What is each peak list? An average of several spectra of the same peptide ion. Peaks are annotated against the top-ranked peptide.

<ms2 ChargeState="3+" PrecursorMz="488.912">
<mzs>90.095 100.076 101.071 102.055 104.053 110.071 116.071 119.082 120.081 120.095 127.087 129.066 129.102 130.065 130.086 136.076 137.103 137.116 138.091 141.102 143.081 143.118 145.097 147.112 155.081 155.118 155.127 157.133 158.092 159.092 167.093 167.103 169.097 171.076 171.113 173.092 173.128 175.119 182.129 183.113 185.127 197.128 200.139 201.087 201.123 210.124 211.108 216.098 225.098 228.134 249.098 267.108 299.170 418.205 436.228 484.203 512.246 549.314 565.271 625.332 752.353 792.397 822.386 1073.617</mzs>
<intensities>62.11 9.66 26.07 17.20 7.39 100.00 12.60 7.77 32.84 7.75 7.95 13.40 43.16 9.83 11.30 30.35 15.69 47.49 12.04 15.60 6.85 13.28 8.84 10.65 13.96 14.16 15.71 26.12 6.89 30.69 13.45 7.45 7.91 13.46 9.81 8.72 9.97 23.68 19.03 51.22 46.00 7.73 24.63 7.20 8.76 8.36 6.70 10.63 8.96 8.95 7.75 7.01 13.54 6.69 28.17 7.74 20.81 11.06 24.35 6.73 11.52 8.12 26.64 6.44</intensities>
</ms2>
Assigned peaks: y1 (185.127) | y2 (299.170) | y3 (436.228) | y4 (565.271) | y6 (822.386) | b2 (228.134) | b2-H2O (210.124) | b2-NH3 (211.108) | b5-H2O (512.246) | b6-H2O (625.332) | a1 (101.071) | a2 (200.139) | immonium E (102.055) | immonium H (110.071) | immonium W (159.092)
Candidate sequences:
* QVSTNLAWEHNR[+10.0083] [99%]
PTMs: a heavy SILAC label on R12
Calculated mass: 1463.7145 Da
Share of listed intensity explained: 35%
Source protein: Agmatinase (speB, P60651)
Protein positions: 61-72
Taxon: Escherichia coli
Order taken from the database: Q1-V2, S3-L6, A7-W8

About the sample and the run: The analysed material came from Escherichia coli. MS2 fragmentation method: HCD.